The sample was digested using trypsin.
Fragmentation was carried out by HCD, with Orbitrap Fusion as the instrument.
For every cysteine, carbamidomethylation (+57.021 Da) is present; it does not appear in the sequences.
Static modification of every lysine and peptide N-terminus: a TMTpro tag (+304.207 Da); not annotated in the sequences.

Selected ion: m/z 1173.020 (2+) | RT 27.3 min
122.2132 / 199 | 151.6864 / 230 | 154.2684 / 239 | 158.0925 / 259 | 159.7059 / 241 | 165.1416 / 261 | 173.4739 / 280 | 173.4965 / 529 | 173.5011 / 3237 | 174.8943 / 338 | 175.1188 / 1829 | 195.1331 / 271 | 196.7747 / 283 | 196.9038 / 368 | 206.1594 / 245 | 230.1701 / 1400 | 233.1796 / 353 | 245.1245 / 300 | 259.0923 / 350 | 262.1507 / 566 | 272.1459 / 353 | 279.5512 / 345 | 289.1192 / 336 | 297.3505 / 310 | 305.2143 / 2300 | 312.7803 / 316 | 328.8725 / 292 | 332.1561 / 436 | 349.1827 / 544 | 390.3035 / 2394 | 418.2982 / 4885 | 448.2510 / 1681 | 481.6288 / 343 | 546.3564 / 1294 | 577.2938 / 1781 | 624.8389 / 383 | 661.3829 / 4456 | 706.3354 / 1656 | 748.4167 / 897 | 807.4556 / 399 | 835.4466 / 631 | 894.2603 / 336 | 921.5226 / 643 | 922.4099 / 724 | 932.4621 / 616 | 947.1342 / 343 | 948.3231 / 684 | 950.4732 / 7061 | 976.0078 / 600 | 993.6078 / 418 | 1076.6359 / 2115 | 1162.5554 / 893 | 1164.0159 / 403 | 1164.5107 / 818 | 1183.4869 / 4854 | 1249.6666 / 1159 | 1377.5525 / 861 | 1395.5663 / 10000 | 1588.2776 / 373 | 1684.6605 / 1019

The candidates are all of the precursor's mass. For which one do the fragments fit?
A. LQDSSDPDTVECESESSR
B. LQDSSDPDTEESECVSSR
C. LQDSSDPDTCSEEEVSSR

Option C. Number of matched b and y ions: 13 for A, 14 for B and 17 for C.

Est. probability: 0.99
Assignments: 158.0925: y1-NH3; 175.1188: y1; 245.1245: y2-NH3; 259.0923: int EE; 262.1507: y2; 305.2143: intact tag; 332.1561: y3-NH3; 349.1827: y3; 390.3035: a1; 418.2982: b1; 448.2510: y4; 546.3564: b2; 577.2938: y5; 661.3829: b3; 706.3354: y6; 748.4167: b4; 807.4556: a5; 835.4466: b5; 922.4099: y8; 932.4621: b6-H2O; 950.4732: b6; 1162.5554: b8; 1164.0159: parent-H2O^2+; 1164.5107: parent-NH3^2+; 1183.4869: y10; 1377.5525: y12-H2O; 1395.5663: y12; 1684.6605: y15